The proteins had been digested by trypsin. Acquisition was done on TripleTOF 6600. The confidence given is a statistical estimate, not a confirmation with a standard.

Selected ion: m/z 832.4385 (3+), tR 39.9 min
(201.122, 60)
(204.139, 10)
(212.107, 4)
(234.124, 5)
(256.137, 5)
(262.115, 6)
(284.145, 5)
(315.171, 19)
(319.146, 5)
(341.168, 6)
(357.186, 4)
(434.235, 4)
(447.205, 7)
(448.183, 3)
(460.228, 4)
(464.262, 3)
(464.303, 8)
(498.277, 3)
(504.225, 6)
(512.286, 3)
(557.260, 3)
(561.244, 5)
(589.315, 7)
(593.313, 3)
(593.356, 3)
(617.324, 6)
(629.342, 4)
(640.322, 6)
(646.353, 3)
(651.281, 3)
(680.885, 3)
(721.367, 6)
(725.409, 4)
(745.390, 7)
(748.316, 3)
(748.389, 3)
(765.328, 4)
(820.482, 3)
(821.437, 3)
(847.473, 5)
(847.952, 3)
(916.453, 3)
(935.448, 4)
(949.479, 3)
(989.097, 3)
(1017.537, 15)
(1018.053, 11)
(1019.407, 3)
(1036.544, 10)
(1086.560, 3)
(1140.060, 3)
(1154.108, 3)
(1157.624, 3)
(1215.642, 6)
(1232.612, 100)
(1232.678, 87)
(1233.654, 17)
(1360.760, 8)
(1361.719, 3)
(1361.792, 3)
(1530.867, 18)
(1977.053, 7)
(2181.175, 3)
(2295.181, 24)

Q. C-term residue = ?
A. Lysine (K).

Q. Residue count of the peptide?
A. 22 residues.

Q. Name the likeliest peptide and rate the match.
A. TVNFGPWYGLKPVSEVQEFLGK
Certainty: 99%

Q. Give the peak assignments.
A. 204.139 (y2), 464.303 (y4), 593.313 (y5), 721.367 (y6), 820.482 (y7), 949.479 (y8), 1036.544 (y9), 1232.678 (y11), 1360.760 (y12), 680.885 (y12^2), 1530.867 (y14), 847.473 (y15^2), 1977.053 (y17), 1017.537 (y18^2), 2181.175 (y19), 2295.181 (y20), 201.122 (b2), 315.171 (b3), 1215.642 (y11-NH3), 284.145 (internal PW), 319.146 (internal NFG), 341.168 (internal GPW), 357.186 (internal EVQ), 447.205 (internal PWY), 504.225 (internal GPWY), 617.324 (internal PWYGL), 1018.053 (y18^2 13C)

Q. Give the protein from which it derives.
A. Six-bladed beta-propeller, TolB-like protein (COLO4_07340, A0A1R3KK05), residues 289 to 310.

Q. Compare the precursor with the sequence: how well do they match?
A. The theoretical m/z is 832.4372, which gives an error of +1.6 ppm.

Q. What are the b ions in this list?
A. b2 and b3.